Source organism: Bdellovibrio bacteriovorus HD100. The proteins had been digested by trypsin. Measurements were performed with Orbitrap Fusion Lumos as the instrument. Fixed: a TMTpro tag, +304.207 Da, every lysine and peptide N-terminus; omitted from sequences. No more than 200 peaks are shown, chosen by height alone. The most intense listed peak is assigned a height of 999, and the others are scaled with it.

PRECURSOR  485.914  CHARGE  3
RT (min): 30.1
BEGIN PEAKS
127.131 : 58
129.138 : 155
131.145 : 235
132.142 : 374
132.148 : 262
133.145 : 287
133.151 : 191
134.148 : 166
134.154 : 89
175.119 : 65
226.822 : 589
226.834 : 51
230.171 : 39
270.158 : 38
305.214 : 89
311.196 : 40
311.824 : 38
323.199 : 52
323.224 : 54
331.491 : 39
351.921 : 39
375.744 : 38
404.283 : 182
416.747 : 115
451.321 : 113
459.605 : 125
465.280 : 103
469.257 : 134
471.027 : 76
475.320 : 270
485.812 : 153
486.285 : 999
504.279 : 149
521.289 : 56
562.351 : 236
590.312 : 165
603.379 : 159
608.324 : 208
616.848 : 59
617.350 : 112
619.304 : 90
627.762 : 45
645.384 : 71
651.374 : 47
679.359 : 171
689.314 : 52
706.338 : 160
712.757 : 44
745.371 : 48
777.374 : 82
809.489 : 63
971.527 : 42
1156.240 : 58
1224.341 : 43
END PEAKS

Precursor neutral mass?
1454.720 Da, found by subtracting 1.00728 from the m/z and multiplying the difference by 3.

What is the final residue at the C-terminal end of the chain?
R, arginine.

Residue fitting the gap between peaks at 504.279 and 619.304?
The residue matching the gap of 115.025 is aspartate (D), residue mass 115.027.

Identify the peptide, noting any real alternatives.
ESSAASDTEVR
Confidence: 99%

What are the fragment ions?
reporter ion at 127.13, reporter ion at 129.14, reporter ion at 131.15, reporter ion at 132.14, reporter ion at 132.15, reporter ion at 133.15, reporter ion at 133.15, reporter ion at 134.15, reporter ion at 134.15, y1 at 175.12, whole tag at 305.21, y4 at 504.28, b2 at 521.29, b3-H2O at 590.31, b3 at 608.32, y5 at 619.30, b4 at 679.36, y6-NH3 at 689.31, y6 at 706.34, y7 at 777.37

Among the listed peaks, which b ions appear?
b2, b3 and b4.

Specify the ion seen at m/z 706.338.
m/z: 706.338 | Ion: y6 | Description: the last 6 residues (SDTEVR), charge 1+

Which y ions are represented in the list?
y1, y4, y5, y6 and y7.